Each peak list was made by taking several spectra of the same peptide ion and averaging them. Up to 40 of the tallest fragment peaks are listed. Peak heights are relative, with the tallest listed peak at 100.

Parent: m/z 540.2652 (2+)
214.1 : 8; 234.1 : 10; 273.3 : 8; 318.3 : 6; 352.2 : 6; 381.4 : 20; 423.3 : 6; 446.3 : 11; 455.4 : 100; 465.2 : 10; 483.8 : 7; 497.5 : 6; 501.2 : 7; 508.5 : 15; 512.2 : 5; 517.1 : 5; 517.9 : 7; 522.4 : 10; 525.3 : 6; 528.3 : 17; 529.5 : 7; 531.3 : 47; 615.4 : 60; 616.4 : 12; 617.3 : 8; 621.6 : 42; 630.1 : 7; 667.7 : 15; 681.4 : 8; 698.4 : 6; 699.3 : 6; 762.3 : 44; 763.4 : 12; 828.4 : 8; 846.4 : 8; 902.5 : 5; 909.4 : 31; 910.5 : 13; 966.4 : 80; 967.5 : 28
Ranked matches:
- IGFM[Oxidation]SFFSK | 99%
Formula: C52H74N10O13S
Calculated mass: 1078.5158 Da
From protein: Probable dihydrolipoyllysine-residue succinyltransferase component of 2-oxoglutarate dehydrogenase complex, mitochondrial (kgd2, O94681)
Residues: 276-284
Protein's organism: Schizosaccharomyces pombe
Stretches of unproven order: S8-K9
Fragment ions:
* 455.4 = y_7++
* 966.4 = y_8+
* 615.4 = y_5+
* 531.3 = parent-H2O++
* 762.3 = y_6+
* 909.4 = y_7+
* 967.5 = y_8+ M+1
* 528.3 = y_4+
* 910.5 = y_7+ M+1
* 763.4 = y_6+ M+1
* 616.4 = y_5+ M+1
* 446.3 = y_7-H2O++
* 465.2 = b_4+
* 234.1 = y_2+
* 828.4 = b_7-H2O+
* 846.4 = b_7+
* 681.4 = b_6-H2O+
* 483.8 = y_8++
* 699.3 = b_6+
* 318.3 = b_3+

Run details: Species: Schizosaccharomyces pombe. Fragmentation: CID. MS2 resolution: low (0.5 m/z tolerance).